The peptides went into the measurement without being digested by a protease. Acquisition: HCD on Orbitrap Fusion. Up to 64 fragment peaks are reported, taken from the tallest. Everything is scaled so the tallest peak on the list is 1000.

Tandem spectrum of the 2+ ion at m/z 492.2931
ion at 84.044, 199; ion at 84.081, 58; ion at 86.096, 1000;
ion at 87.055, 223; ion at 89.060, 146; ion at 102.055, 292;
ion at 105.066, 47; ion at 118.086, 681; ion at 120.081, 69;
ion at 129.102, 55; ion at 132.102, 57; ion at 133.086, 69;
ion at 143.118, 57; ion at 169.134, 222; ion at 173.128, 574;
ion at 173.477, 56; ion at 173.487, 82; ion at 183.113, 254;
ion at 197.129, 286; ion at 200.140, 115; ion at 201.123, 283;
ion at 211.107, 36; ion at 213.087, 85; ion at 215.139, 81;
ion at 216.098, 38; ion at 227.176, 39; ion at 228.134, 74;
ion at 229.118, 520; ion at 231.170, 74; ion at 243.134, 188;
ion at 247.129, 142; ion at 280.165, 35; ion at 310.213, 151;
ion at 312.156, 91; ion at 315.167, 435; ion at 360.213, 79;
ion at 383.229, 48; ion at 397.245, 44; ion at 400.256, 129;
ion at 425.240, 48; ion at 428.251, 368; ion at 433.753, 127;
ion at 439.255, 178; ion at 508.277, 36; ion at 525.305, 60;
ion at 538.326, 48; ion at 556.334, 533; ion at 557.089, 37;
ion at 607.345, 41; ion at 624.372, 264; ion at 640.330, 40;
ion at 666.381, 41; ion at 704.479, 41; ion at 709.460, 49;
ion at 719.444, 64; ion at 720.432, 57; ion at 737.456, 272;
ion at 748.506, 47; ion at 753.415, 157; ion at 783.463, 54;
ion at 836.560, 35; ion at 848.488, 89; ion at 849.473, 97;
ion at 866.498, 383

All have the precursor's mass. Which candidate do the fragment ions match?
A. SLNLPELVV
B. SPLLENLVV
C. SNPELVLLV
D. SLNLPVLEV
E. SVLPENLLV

Answer: D, SLNLPVLEV. How many b and y ions match? 8 for A, 2 for B, 5 for C, 12 for D and 6 for E.

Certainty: very high, 99%
Matched peaks: imm. E-H2O at 84.044, imm. L/I at 86.096, imm. N at 87.055, imm. E at 102.055, y1 at 118.086, internal PV-CO at 169.134, a2 at 173.128, b2-H2O at 183.113, internal PV at 197.129, internal LN-CO at 200.140, b2 at 201.123, internal LE-CO at 215.139, internal LN at 228.134, y2-H2O at 229.118, internal LE at 243.134, y2 at 247.129, internal LPV at 310.213, b3 at 315.167, y3 at 360.213, a4 at 400.256, b4 at 428.251, internal PVLE at 439.255, b5-NH3 at 508.277, b5 at 525.305, y5-H2O at 538.326, y5 at 556.334, b6-NH3 at 607.345, b6 at 624.372, a7 at 709.460, b7-H2O at 719.444, b7-NH3 at 720.432, b7 at 737.456, y7 at 783.463, b8-H2O at 848.488, b8-NH3 at 849.473, b8 at 866.498